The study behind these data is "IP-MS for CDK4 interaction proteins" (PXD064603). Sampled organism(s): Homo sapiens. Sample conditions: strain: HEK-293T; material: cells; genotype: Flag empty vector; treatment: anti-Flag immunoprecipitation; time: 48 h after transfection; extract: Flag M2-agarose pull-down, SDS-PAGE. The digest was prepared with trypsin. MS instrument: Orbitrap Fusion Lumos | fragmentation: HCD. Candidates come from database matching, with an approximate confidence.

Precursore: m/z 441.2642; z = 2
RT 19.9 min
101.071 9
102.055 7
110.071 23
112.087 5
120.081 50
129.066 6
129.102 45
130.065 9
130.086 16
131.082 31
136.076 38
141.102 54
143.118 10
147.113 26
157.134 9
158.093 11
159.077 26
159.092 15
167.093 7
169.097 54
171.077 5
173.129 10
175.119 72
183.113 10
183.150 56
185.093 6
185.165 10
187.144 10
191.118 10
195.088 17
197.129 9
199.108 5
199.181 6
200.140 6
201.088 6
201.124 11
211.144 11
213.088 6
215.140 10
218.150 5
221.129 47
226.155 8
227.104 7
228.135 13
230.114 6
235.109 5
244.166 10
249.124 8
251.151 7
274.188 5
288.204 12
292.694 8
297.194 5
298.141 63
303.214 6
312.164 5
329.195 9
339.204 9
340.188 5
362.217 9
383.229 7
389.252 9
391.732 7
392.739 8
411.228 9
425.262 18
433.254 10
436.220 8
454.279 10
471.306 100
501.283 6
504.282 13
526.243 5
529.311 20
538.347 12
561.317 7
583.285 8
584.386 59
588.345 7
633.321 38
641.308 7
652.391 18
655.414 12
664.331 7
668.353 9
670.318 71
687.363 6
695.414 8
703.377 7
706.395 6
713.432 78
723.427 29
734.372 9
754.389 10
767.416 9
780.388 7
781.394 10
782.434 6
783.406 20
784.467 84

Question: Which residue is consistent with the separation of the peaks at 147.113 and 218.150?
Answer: Between the peaks lies a gap of 71.037, matching alanine (A), for which the residue mass is 71.037.

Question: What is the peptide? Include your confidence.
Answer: EPALRPAK
Reliability: 85%

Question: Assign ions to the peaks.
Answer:
* 147.113 = y1
* 218.150 = y2
* 471.306 = y4
* 584.386 = y5
* 292.694 = y5++
* 655.414 = y6
* 227.104 = b2
* 298.141 = b3
* 411.228 = b4
* 129.102 = y1-H2O
* 130.086 = y1-NH3
* 200.140 = y2-H2O
* 201.124 = y2-NH3
* 297.194 = y3-H2O
* 454.279 = y4-NH3
* 102.055 = a1
* 199.108 = a2
* 383.229 = a4
* 112.087 = imm R-NH3

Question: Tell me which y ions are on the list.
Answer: y1, y2, y4, y5 and y6.